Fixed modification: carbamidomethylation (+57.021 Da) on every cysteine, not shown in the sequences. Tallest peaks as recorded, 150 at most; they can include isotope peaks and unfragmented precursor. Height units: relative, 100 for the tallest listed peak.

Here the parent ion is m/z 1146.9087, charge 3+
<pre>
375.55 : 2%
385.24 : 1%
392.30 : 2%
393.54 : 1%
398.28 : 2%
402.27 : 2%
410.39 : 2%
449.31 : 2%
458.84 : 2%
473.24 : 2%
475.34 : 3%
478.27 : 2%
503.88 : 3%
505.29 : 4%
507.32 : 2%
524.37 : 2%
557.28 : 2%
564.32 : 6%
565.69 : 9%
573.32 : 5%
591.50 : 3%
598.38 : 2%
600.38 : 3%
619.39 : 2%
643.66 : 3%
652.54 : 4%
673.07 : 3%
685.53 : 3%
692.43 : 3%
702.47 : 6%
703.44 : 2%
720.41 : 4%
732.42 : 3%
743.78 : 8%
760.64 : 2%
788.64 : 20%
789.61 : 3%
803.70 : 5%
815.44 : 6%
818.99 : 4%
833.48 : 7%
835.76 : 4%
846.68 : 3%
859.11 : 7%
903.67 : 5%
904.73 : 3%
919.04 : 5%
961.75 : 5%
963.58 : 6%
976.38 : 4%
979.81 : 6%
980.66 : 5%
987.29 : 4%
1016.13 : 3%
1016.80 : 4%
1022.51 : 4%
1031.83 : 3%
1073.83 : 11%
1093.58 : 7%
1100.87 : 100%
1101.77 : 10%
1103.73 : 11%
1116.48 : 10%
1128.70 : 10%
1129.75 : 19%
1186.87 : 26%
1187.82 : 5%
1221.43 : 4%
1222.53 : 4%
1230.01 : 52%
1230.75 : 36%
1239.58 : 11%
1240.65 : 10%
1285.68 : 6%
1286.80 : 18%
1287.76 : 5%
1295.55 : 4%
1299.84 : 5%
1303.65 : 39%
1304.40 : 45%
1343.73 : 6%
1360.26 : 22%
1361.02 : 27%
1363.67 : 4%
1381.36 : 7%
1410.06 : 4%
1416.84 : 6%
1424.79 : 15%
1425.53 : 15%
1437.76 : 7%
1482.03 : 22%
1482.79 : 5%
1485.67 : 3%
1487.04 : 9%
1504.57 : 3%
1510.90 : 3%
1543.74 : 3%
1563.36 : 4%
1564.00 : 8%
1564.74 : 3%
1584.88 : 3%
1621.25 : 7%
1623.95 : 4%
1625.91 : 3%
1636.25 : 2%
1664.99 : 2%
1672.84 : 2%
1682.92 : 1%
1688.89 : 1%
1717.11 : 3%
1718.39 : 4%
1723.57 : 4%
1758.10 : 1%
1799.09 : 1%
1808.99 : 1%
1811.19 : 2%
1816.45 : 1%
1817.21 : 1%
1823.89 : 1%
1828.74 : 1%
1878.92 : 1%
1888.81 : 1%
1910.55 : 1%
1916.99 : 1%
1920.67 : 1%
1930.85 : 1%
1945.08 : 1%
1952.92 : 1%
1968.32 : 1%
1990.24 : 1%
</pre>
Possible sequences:
- TPDYNELFSGDPTWVTESIGGVGIDGR(+10)PLVTK(+8) (prob. 99%)
Modified residues: a heavy SILAC label on R27 and a heavy SILAC label on K32
Formula: C141[13C]12H234N32[15N]6O51
Monoisotopic mass: 3437.7110 Da
Error: -2.0 ppm
Cleavages seen: 17 of 31
Protein match: Formate acetyltransferase (pflB, Q99WZ7)
Residues: 316-347
Observed mass: 3437.704 Da
Ions assigned: 565.69 (y5), 591.50 (b5), 702.47 (b6-H2O), 720.41 (b6), 788.64 (y7), 789.61 (y7 isotope), 833.48 (b7), 859.11 (y17++), 963.58 (b8-NH3), 1016.80 (y9), 1073.83 (y10), 1100.87 (y21++), 1186.87 (y23++), 1230.01 (y12), 1239.58 (b11), 1240.65 (b11 isotope), 1286.80 (y13), 1287.76 (y13 isotope), 1303.65 (y25++), 1360.26 (y26++), 1424.79 (y27++), 1482.03 (y28++), 1487.04 (y15), 1563.36 (y29++), 1621.25 (y30++), 1623.95 (b14), 1717.11 (y17)

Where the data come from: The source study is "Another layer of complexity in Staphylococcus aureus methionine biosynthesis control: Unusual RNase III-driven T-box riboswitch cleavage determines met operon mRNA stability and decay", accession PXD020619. The sample under study is from Staphylococcus aureus subsp. aureus str. Newman. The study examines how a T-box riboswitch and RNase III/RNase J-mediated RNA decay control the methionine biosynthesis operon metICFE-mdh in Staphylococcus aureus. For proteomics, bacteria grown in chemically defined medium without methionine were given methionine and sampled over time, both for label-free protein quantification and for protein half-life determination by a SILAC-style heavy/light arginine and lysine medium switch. Proteins were cut into peptides with trypsin. The fragment scans are low resolution (about ±0.5 m/z).